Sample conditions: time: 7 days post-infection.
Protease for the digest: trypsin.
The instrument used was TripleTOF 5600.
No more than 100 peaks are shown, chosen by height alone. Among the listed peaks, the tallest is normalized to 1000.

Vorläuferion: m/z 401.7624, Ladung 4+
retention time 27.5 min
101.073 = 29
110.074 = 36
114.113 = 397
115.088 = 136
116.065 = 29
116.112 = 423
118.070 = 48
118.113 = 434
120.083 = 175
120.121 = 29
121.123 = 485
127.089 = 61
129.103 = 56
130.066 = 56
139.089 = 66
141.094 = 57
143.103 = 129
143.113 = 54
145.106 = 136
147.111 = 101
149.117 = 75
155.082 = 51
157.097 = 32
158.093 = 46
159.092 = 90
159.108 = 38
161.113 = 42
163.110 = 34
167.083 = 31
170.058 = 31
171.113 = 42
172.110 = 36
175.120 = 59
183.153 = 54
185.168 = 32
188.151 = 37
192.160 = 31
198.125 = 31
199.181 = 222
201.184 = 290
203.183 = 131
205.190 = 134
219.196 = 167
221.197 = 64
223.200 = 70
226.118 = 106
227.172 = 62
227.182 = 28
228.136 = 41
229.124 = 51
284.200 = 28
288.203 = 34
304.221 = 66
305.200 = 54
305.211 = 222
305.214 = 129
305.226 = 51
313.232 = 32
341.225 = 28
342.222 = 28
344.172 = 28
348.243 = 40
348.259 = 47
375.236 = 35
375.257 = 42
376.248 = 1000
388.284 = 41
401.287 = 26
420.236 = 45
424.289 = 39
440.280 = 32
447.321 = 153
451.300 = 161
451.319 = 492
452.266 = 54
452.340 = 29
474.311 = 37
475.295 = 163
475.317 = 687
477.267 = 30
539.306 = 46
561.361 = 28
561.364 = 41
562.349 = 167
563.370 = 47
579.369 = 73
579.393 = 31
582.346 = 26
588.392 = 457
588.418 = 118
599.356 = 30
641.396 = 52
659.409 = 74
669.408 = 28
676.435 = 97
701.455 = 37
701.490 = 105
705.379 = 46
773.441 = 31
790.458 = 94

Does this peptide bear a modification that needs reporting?
The answer is yes: an iTRAQ 8-plex tag on the N-terminus and an iTRAQ 8-plex tag on K10.

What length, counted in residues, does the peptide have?
The peptide is 10 residues long.

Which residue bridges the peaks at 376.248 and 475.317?
The observed gap, 99.069, agrees with the residue mass of valine (V), 99.068.

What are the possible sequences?
  (+304.21)-AVILIGGPQK(+304.21) | 0.99

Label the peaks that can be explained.
451.319 -> y1+; 579.369 -> y2+; 676.435 -> y3+; 790.458 -> y5+; 376.248 -> b1+; 475.317 -> b2+; 588.392 -> b3+; 701.490 -> b4+; 561.364 -> y2-H2O+; 562.349 -> y2-NH3+; 659.409 -> y3-NH3+; 773.441 -> y5-NH3+; 348.259 -> a1+; 447.321 -> a2+; 155.082 -> int GP; 171.113 -> int IG; 198.125 -> int PQ-CO; 226.118 -> int PQ; 228.136 -> int IGG; 305.211 -> cleaved tag; 114.113 -> reporter ion; 116.112 -> reporter ion; 118.113 -> reporter ion; 120.121 -> reporter ion

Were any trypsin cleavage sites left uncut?
It has none.

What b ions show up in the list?
b1, b2, b3 and b4.

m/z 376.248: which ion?
mz=376.248; ion=b1+; description=the first residue (A), charge 1+

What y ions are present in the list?
y1, y2, y3 and y5.